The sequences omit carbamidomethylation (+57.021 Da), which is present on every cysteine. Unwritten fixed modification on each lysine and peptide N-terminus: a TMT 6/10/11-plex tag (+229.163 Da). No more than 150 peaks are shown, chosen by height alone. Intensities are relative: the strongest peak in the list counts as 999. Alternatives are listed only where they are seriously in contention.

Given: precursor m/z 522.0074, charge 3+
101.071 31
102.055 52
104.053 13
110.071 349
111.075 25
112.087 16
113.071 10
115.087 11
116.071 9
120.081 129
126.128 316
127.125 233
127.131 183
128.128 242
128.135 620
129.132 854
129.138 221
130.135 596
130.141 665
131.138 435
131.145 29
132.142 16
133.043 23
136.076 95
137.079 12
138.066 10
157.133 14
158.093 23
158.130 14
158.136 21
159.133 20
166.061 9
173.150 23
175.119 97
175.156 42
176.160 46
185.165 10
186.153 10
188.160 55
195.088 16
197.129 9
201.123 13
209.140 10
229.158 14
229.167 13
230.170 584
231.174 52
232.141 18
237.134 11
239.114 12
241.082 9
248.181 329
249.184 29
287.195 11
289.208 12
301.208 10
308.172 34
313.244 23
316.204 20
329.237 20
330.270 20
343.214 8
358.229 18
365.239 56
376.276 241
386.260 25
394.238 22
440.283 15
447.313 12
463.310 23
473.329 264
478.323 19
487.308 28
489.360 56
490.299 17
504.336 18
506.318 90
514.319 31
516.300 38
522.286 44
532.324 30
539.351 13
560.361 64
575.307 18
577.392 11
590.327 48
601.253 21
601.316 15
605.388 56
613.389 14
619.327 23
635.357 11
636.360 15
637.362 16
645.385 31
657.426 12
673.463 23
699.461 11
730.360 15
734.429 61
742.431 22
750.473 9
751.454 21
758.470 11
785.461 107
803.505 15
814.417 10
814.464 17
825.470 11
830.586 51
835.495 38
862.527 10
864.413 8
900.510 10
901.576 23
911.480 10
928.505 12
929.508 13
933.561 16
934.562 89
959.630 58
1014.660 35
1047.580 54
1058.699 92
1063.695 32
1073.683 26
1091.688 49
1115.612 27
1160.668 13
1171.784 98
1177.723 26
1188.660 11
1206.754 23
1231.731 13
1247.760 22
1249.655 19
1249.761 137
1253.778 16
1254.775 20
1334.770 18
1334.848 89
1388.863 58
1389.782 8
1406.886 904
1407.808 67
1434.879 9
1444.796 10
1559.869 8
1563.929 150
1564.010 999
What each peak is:
376.276: y1
473.329: y2
830.586: y3
959.630: y4
1058.699: y5
1171.784: y6
506.318: b2
605.388: b3
734.429: b4
1091.688: b5
1073.683: b5-H2O
365.239: a1
478.323: a2
577.392: a3
1063.695: a5
1564.010: p
102.055: imm. E
136.076: imm. Y
230.170: whole tag
126.128: reporter ion
127.125: reporter ion
127.131: reporter ion
128.128: reporter ion
128.135: reporter ion
129.132: reporter ion
129.138: reporter ion
130.135: reporter ion
130.141: reporter ion
131.138: reporter ion
131.145: reporter ion
132.142: reporter ion isotope
137.079: imm. Y isotope
231.174: whole tag isotope
Top candidate: YLVEKPK (0.99)
Chemical formula: C66[13C]12H129N12[15N]3O17; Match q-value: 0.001; Observed mass: 1563.000 Da; Order not fixed by the main ion series: none

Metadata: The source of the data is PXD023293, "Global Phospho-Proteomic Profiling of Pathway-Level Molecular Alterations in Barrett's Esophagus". The origin of the sample is Homo sapiens. Sample conditions: material: esophageal biopsy; multiplexed: Barrett's esophagus, paired adjacent normal and non-Barrett's control biopsies. Proteins were proteolysed with trypsin. Note that the instrument was Q Exactive HF-X. The software merged each recognised isotope cluster into one peak at charge 1.